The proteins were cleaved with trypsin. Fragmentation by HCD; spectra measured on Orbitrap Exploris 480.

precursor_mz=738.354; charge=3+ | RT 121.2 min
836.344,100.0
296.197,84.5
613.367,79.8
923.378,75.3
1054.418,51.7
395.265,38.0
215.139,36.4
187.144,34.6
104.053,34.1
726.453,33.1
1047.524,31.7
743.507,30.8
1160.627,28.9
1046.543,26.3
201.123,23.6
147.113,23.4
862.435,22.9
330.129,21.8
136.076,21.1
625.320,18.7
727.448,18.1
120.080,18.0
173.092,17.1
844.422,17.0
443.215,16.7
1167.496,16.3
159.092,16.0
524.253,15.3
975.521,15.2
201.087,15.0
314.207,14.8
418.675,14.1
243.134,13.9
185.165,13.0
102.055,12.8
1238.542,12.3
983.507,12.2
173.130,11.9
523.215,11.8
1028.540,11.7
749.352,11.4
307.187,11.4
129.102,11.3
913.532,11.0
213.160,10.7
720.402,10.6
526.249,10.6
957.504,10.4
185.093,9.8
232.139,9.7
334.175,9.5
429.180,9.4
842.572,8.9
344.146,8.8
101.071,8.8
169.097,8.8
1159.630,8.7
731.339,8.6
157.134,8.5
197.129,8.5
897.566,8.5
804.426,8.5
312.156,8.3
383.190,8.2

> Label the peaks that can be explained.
{"y(7)": 836.344, "y(8)": 923.378, "y(9)": 1054.418, "a(2)": 215.139, "imm M": 104.053, "b(10)": 1046.543, "internal LS": 201.123, "y(1)": 147.113, "b(8)": 862.435, "imm Y": 136.076, "b(8)-H2O": 844.422, "y(10)": 1167.496, "b(9)": 975.521, "y(7)(2+)": 418.675, "b(2)": 243.134, "a(1)": 102.055, "y(11)": 1238.542, "internal LS-CO": 173.130, "y(4)": 523.215, "b(10)-H2O": 1028.540, "b(7)": 749.352, "y(1)-H2O": 129.102, "b(9)-H2O": 957.504, "internal SP": 185.093, "internal GYL": 334.175, "imm Q": 101.071, "b(11)": 1159.630, "b(7)-H2O": 731.339, "b(3)-H2O": 312.156, "b(4)-H2O": 383.190}

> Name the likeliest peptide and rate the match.
ELSAQGYLLALMSPSESC[Carbamidomethyl]EK - 99%

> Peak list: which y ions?
y1, y4, y7, y8, y9, y10 and y11.

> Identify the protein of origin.
Dehydrogenase (RL0478, Q1MM31, Rhizobium johnstonii), residues 25 to 44.

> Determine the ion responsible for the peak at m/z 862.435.
The ion at m/z 862.435 is b(8), corresponding to the first 8 residues (ELSAQGYL), charge 1+.

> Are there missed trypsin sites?
The peptide contains none.